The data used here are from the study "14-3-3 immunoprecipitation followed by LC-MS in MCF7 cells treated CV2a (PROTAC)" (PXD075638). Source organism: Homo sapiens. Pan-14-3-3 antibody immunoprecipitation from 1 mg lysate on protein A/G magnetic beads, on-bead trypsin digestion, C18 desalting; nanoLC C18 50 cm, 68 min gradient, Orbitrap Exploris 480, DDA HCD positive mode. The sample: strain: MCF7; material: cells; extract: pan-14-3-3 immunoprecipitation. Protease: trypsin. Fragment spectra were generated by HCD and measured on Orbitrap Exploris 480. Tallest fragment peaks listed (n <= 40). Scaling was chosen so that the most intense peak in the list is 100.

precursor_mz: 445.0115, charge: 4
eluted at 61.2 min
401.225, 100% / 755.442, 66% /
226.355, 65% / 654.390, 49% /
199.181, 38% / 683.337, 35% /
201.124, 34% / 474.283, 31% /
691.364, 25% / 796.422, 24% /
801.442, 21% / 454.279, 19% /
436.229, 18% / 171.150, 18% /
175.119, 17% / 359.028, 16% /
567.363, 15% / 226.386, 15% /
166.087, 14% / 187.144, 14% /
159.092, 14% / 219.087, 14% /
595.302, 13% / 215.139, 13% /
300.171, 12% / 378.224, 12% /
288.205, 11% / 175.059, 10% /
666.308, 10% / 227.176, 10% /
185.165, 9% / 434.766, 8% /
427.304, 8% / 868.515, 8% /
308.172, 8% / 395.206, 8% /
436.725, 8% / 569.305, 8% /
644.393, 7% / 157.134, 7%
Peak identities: a2 = 201.124; int(LGH) = 308.172; y7^2 = 378.224; int(SLGH) = 395.206; y8^2 = 434.766; y4 = 454.279; y13^3 = 474.283; y5 = 567.363; y6 = 654.390; b6-17 = 666.308; b6 = 683.337; y7 = 755.442; b7 = 796.422
Best hit: DLKPDNLLITSLGHIK [99%]
Chemical formula: C80H137N21O24
Theoretical neutral mass: 1776.0145 Da
Precursor error: +1.3 ppm
Matched intensity: 38%
Cleavages seen: 8 of 15
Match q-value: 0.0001
From protein: Microtubule-associated serine/threonine-protein kinase 3 (MAST3, O60307)
Residues: 490-505
Taxon: Homo sapiens
Order not shown by the fragments: D1-K3, P4-N6, G13-K16